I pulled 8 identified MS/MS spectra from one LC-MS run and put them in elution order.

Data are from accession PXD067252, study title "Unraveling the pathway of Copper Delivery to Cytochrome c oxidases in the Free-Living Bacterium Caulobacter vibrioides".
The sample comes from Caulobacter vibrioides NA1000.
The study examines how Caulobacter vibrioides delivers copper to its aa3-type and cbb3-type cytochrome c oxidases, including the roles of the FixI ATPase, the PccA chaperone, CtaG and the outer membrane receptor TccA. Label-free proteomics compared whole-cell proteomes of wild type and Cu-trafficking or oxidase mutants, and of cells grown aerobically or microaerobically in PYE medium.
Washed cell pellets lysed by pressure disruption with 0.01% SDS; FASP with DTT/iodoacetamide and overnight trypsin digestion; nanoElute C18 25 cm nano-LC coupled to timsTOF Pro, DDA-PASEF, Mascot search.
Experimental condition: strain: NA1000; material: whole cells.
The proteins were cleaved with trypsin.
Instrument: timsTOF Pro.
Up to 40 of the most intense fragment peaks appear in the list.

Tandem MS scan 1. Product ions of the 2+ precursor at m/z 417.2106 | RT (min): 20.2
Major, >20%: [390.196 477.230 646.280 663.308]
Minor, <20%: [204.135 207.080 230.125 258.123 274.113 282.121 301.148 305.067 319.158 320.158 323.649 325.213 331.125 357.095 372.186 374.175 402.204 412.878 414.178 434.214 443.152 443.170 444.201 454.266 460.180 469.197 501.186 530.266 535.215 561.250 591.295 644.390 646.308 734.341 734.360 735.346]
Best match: VAWSADGK
Certainty: 0.99
Elemental formula: C37H56N10O12
Calculated mass: 832.4079 Da
Explained intensity: 57%
Measured neutral mass: 832.407 Da
Residues the ladder does not order: G7-K8
Assignments:
477.230  y5
663.308  y6
390.196  y4
646.280  y6-NH3
204.135  y2
319.158  y3
734.341  y7
323.649  y6-NH3++
460.180  WSAD internal
331.125  SADG internal
301.148  y3-H2O
372.186  y4-H2O
258.123  AW internal

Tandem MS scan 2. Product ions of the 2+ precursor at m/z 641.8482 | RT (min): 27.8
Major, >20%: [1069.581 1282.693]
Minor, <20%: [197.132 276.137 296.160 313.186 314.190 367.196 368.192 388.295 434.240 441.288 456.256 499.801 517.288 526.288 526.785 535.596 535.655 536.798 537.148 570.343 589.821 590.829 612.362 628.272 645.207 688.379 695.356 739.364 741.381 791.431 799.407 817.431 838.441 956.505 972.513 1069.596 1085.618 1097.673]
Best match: NVPGVADLADRR
Certainty: 0.90
Elemental formula: C53H91N19O18
Calculated mass: 1281.6789 Da
Explained intensity: 67%
Measured neutral mass: 1281.682 Da
Residues the ladder does not order: N1-V2, V5-L8, A9-R12
Assignments:
1282.693  prec
1069.581  y10
526.785  y10-NH3++
526.288  y10-H2O++
612.362  y5-H2O
314.190  y2-NH3
456.256  LADR internal
517.288  y4
972.513  y9
368.192  b4
799.407  y7-NH3

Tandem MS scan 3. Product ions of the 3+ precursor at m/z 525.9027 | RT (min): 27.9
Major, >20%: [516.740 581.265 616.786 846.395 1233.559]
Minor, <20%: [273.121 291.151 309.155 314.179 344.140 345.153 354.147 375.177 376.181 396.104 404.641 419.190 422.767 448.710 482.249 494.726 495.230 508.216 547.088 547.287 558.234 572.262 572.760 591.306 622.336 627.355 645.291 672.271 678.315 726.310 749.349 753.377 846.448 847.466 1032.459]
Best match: DDLAEWPSDKEDR
Certainty: 0.99
Elemental formula: C66H98N18O27
Calculated mass: 1574.6849 Da
Explained intensity: 57%
Measured neutral mass: 1574.686 Da
Residues the ladder does not order: D1-L3, S8-D9, E11-R13
Assignments:
846.395  y7
616.786  y10++
581.265  y9++
516.740  y8++
572.760  y9-NH3++
547.287  y4
375.177  y6++
645.291  y5-NH3
419.190  y3
344.140  b3
1032.459  y8
572.262  y9-H2O++
273.121  y2-NH3
749.349  y6

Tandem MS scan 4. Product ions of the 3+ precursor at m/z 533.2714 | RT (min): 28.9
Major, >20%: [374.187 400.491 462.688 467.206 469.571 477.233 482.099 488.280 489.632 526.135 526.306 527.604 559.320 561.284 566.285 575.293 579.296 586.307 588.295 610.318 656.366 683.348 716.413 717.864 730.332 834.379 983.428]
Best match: YAELHNVDPALAER
Certainty: 0.90
Elemental formula: C70H108N20O23
Calculated mass: 1596.7896 Da
Explained intensity: 24%
Measured neutral mass: 1596.792 Da
Residues the ladder does not order: A2-L4, H5-D8, L11-R14
Assignments:
656.366  y6
559.320  y5
561.284  y10++
477.233  b4
717.864  y13++
488.280  y4

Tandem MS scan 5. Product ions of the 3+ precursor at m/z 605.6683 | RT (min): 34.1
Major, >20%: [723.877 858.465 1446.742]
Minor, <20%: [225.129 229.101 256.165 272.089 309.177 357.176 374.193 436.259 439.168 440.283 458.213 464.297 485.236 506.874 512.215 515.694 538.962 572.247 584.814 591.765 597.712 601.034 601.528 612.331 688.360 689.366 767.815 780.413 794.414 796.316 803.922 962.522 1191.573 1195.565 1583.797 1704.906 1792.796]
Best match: VGVIAGDLQDAESLKATK
Certainty: 0.90
Elemental formula: C78H135N21O28
Calculated mass: 1813.9785 Da
Explained intensity: 48%
Measured neutral mass: 1813.983 Da
Residues the ladder does not order: G2-V3, G6-D7, L8-Q9, D10-K18
Assignments:
1446.742  y14
723.877  y14++
858.465  y17++
256.165  b3
612.331  b7
962.522  y9
780.413  y15++
688.360  y13++
440.283  b5
357.176  DLQ internal

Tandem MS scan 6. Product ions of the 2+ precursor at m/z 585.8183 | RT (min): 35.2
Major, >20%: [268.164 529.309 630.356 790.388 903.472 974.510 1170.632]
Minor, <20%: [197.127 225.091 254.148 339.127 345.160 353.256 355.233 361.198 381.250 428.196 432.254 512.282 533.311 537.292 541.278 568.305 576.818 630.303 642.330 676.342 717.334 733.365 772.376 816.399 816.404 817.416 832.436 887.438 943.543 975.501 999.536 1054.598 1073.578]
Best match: AVIAVSGPDWR
Certainty: 0.90
Elemental formula: C53H83N15O15
Calculated mass: 1169.6193 Da
Explained intensity: 29%
Measured neutral mass: 1169.622 Da
Residues the ladder does not order: A1-I3, G7-D9, W10-R11
Assignments:
1170.632  prec
717.334  y6
630.303  y5
816.399  y7
355.233  b4
576.818  prec-H2O++
361.198  y2
887.438  y8

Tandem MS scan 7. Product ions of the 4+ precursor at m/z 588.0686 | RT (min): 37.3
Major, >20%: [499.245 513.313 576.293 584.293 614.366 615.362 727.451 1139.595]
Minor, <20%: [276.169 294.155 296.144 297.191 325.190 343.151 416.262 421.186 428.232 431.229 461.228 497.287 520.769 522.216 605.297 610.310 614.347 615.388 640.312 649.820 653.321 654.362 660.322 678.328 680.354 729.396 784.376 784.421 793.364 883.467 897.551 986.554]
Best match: FKDQGVHANAVMPGGILTPLQR
Certainty: 0.90
Elemental formula: C104H169N31O29S
Calculated mass: 2348.2423 Da
Explained intensity: 48%
Measured neutral mass: 2348.245 Da
Residues the ladder does not order: F1-K2, D3-N9, A10-V11, P13-G14, G15-I16, L20-R22
Assignments:
513.313  y4
727.451  y6
614.366  y5
584.293  b11++
499.245  b9++
276.169  b2
416.262  y3
897.551  y8
294.155  GVH internal
325.190  PGGI internal
649.820  b12++

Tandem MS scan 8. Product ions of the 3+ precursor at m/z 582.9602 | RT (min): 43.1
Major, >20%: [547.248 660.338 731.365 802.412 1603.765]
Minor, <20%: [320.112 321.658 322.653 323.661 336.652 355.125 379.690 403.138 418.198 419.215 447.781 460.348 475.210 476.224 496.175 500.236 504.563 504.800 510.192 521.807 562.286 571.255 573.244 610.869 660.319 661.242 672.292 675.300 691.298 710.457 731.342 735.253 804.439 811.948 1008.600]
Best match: AAPTFENTIAALEDAGR
Certainty: 0.90
Elemental formula: C75H119N21O27
Calculated mass: 1745.8584 Da
Explained intensity: 46%
Measured neutral mass: 1745.859 Da
Residues the ladder does not order: A1-N7, T8-I9, D14-R17
Assignments:
802.412  y8
731.365  y7
547.248  y5
660.338  y6
418.198  y4
731.342  b7
321.658  y6-H2O++